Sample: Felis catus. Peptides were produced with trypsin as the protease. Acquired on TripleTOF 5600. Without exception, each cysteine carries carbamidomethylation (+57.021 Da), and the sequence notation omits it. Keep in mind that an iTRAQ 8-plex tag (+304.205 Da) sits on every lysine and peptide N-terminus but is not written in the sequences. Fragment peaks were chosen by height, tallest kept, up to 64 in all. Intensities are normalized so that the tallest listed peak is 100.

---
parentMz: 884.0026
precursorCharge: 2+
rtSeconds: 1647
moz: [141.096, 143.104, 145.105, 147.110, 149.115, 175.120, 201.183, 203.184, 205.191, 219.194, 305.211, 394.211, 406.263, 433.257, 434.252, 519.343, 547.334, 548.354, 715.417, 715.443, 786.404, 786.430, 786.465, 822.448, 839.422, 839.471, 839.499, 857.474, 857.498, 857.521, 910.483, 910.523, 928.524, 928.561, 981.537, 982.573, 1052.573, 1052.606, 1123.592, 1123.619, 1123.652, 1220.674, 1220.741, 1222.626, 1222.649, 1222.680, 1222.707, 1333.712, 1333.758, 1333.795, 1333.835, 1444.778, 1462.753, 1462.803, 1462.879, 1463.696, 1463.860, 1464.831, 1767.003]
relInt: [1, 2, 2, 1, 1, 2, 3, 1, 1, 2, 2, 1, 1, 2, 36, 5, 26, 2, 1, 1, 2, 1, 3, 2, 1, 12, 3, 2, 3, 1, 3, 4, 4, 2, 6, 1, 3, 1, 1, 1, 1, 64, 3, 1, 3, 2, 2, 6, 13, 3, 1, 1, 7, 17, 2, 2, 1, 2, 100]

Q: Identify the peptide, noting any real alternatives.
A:
1) ELPAAAAPAGPASLAR: 0.99

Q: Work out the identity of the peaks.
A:
y1	175.120
cleaved tag	305.211
a1	406.263
b1	434.252
a2	519.343
b2	547.334
b4	715.417
b5	786.465
y9-NH3	822.448
y9	839.471
b6-H2O	839.499
b6	857.498
y10	910.523
b7	928.524
y11	981.537
y12	1052.573
y13	1123.619
y14	1220.674
y15	1333.758
precursor	1767.003

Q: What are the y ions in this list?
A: y1, y9, y10, y11, y12, y13, y14 and y15.

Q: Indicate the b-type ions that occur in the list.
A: b1, b2, b4, b5, b6 and b7.

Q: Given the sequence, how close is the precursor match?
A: The theoretical m/z is 884.0069, which gives an error of -4.9 ppm.